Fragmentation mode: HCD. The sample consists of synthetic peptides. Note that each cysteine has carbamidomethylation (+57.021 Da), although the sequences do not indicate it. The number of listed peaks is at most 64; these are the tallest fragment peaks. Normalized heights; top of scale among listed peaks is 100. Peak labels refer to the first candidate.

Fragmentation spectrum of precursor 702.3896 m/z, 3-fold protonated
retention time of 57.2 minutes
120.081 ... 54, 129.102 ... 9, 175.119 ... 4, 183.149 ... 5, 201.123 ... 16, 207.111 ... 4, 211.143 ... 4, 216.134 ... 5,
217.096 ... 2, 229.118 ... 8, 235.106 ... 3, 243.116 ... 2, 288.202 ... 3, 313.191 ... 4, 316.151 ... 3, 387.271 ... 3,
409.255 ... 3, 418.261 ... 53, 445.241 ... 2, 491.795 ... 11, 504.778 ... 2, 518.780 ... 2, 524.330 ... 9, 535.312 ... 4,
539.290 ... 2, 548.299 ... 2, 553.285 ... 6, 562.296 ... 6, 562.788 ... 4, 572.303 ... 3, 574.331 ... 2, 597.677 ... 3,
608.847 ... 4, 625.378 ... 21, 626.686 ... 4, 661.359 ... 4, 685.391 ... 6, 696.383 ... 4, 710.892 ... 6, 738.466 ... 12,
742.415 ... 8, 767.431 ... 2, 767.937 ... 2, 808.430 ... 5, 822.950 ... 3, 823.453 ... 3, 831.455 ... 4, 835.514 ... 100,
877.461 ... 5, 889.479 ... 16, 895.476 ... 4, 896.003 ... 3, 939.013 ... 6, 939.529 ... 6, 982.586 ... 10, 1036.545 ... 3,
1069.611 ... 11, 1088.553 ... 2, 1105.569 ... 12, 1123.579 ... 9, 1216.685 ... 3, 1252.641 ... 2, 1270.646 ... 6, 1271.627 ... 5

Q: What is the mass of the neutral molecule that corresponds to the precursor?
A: The expression (m/z − 1.00728) × 3 evaluates to 2104.147 Da.

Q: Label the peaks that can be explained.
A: y7 at 835.514; F immonium at 120.081; y7++ at 418.261; y5 at 625.378; b8 at 889.479; a2 at 201.123; b10-H2O at 1105.569; y6 at 738.466; y8++ at 491.795; y9 at 1069.611; y8 at 982.586; y4 at 524.330; b10 at 1123.579; b2 at 229.118; b7 at 742.415; b10-H2O++ at 553.285; b6 at 685.391; b11 at 1270.646; y16++ at 939.013; b10++ at 562.296; y12++ at 710.892; PI-CO internal at 183.149; SK internal at 216.134; precursor-H2O+++ at 696.383; y9++ at 535.312; PI internal at 211.143; y1 at 175.119; y14++ at 831.455; FS-CO internal at 207.111; y5++ at 313.191; y10++ at 608.847; y3 at 387.271; y2 at 288.202; b5 at 572.303; y7-H2O++ at 409.255; y10 at 1216.685; y14-NH3++ isotope at 823.453; b9 at 1036.545; b3 at 316.151; y14-NH3++ at 822.950; FS internal at 235.106; b9++ at 518.780; y13++ isotope at 767.937; b11-H2O at 1252.641; y13++ at 767.431; FS-H2O internal at 217.096; b8++ at 445.241

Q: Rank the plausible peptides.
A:
* DLSKQLGFFSFPITHVLR (prob. 0.99)

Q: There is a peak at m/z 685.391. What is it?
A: m/z 685.391 corresponds to b6, i.e. the first 6 residues (DLSKQL), charge 1+.

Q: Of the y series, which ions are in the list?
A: y1, y2, y3, y4, y5, y6, y7, y8, y9, y10, y12, y13, y14 and y16.

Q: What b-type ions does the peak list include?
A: b2, b3, b5, b6, b7, b8, b9, b10 and b11.

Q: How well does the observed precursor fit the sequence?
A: Theoretical m/z = 702.3896, thus error = 0.0 ppm.